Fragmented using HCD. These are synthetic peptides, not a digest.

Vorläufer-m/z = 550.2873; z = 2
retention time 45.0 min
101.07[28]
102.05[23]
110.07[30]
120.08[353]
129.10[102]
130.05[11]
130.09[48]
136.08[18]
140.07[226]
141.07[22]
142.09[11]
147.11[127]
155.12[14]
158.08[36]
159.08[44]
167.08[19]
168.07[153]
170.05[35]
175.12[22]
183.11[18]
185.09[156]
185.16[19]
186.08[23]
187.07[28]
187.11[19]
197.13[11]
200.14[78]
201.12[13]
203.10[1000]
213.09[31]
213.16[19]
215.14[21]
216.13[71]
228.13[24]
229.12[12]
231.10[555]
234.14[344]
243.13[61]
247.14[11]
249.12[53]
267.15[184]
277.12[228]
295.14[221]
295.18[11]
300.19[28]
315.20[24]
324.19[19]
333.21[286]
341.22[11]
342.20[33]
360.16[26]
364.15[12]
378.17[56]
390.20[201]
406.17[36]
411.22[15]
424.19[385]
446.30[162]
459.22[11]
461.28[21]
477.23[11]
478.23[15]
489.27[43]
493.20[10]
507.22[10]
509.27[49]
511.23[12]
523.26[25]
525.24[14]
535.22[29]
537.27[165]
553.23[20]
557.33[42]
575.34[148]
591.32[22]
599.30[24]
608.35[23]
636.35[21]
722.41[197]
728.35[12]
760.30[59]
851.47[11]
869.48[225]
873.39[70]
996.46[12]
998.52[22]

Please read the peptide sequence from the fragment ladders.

The neutral mass calculated from the precursor m/z 550.2873 and charge 2+ is 1098.560 Da.

y ions in order from the C-terminus, measured from water plus a proton (19.018):
y1 147.11: +128.09 = K
y2 234.14: +87.03 = S
y3 333.21: +99.07 = V
y4 446.30: +113.09 = L/I
y5 575.34: +129.04 = E
y6 722.41: +147.07 = F
y7 869.48: +147.07 = F
y8 998.52: +129.04 = E
From the end of the y ladder to the whole peptide (MH+): 101.05 = T

b ions read from the N-terminal end; the starting point is a proton (1.007):
b2 231.10: +230.09 = a gap, perhaps E + T, or M + V
b3 378.17: +147.07 = F
b4 525.24: +147.07 = F

The peptide assignment is TEFFELVSK, for which the calculated mass is 1098.560 Da. Caveat: nothing in these steps tells L from I.

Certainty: almost certain
Fragment matches:
147.11,y1
234.14,y2
333.21,y3
446.30,y4
575.34,y5
722.41,y6
869.48,y7
998.52,y8
231.10,b2
378.17,b3
525.24,b4
129.10,y1-H2O
130.09,y1-NH3
216.13,y2-H2O
315.20,y3-H2O
215.14,y4-NH3++
557.33,y5-H2O
851.47,y7-H2O
213.09,b2-H2O
360.16,b3-H2O
203.10,a2
185.16,internal LV-CO
187.11,internal VS
213.16,internal LV
243.13,internal EL
249.12,internal EF-CO
267.15,internal FF-CO
277.12,internal EF
295.14,internal FF
300.19,internal LVS
324.19,internal ELV-H2O
342.20,internal ELV
390.20,internal FEL
406.17,internal EFF-H2O
424.19,internal EFF
489.27,internal FELV
537.27,internal FFEL
553.23,internal EFFE
102.05,E immonium
120.08,F immonium